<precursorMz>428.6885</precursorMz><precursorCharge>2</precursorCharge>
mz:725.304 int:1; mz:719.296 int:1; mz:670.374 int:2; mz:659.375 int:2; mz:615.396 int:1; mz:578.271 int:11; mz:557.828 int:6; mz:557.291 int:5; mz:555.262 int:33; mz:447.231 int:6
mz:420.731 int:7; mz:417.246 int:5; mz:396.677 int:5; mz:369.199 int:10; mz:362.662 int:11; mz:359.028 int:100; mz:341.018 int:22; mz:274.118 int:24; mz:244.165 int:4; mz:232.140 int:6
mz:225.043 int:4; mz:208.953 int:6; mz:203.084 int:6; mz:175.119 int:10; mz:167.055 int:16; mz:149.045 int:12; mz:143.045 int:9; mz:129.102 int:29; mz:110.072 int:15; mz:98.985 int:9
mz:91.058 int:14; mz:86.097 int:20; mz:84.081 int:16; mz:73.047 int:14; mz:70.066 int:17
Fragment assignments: 175.119 -> y1, 232.140 -> y2, 369.199 -> y3, 555.262 -> y5, 362.662 -> y6-17(2+), 274.118 -> a2, 110.072 -> immonium H
Proposed peptides:
1) DWGEHGR, 0.95
PTMs: none
Monoisotopic mass: 855.3624 Da
Error: +0.1 ppm
Intensity explained: 24%
Bonds covered: 4 of 6
Source protein: Scaffold attachment factor B1 (Safb, D3YXK2)
Protein positions: 841-847
Precursor neutral mass: 855.362 Da

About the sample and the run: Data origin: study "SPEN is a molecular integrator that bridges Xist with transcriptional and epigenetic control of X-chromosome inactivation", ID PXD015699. Material from Mus musculus was analysed. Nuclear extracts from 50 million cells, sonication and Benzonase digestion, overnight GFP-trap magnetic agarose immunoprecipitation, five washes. Conditions of this sample: material: nuclear extract; extract: GFP-trap immunoprecipitate. The digesting enzyme was trypsin. These are HCD spectra acquired on Q Exactive HF-X.